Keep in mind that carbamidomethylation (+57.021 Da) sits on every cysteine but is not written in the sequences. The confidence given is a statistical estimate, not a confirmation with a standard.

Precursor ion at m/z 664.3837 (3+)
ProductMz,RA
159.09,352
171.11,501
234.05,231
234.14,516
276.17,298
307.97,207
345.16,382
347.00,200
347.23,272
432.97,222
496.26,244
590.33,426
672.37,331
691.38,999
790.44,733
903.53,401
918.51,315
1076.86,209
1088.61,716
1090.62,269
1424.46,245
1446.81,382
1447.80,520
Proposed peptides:
* AVVFKPFLGEIVTGWISK 90%
Modified residues: none; Calculated mass: 1990.1292 Da; Matched intensity: 72%; Bonds covered: 8 of 17; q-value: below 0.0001; Protein match: DNA-directed RNA polymerase III subunit RPC8 (RPC25, P35718); Residues: 74-91; Protein's organism: Saccharomyces cerevisiae; Neutral mass: 1990.129 Da; Order not shown by the fragments: A1-V2, V3-K5, P6-E10, G14-W15, S17-K18
Labelled peaks:
- 159.09: imm W
- 171.11: b2
- 234.14: y2
- 276.17: int(FK)
- 345.16: int(TGW)
- 347.23: y3
- 590.33: y5
- 691.38: y6
- 790.44: y7
- 903.53: y8
- 1088.61: b10
- 1446.81: y13
- 1447.80: y13 isotope

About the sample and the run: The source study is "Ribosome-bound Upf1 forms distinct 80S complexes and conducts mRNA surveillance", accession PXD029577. Sample origin: Saccharomyces cerevisiae. The sample: method: Orbitrap Fusion Lumos, C-terminal FLAG tag dataset. Enzymatic digestion was performed using trypsin.